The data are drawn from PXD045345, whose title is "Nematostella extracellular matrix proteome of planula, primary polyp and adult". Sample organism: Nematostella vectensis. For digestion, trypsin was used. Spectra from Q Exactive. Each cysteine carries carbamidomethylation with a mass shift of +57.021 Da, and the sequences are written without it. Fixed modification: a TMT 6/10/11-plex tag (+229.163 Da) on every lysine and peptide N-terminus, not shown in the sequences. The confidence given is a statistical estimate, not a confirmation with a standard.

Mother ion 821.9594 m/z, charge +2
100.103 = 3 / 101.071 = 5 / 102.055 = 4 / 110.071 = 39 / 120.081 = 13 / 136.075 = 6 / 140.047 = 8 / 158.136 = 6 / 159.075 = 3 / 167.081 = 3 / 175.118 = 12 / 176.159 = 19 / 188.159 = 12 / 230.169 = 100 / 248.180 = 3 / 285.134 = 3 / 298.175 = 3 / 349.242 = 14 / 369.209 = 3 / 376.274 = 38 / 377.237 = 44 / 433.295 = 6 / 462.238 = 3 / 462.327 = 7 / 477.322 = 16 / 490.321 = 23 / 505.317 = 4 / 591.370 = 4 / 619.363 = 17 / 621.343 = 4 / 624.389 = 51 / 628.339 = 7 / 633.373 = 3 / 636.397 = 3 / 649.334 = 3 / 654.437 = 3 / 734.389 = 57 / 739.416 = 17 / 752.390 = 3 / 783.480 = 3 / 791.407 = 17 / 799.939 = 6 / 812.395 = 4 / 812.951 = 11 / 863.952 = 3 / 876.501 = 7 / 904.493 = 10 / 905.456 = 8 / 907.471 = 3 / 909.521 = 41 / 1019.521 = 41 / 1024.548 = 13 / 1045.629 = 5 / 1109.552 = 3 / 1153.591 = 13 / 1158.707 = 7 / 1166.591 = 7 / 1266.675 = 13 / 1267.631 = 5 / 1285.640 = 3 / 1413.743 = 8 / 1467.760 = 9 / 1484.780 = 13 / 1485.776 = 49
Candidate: FLEDGIDFTK [confident, 99%]
Molecular formula: C71[13C]8H121N13[15N]2O22 | Monoisotopic mass: 1641.9020 Da | Explained intensity: 67% | Backbone bonds with an ion: 9 of 9 | Source protein: Glycoside hydrolase family 5 domain-containing protein (NEMVEDRAFT_v1g247291, A7STC8) | Residues: 939-948 | Organism: Nematostella vectensis | Neutral mass: 1641.904 Da | Stretches of unproven order: none
Identified fragments:
ion	m/z
Imm-E	102.055
Imm-F	120.081
cleaved tag	230.169
a1	349.242
y1	376.274
b1	377.237
a2	462.327
y2	477.322
b2	490.321
a3	591.370
b3	619.363
y3	624.389
b4	734.389
y4	739.416
b5	791.407
p-H2O++	812.951
a6	876.501
b6	904.493
y6	909.521
b7	1019.521
y7	1024.548
y8	1153.591
b8	1166.591
y9	1266.675
b9	1267.631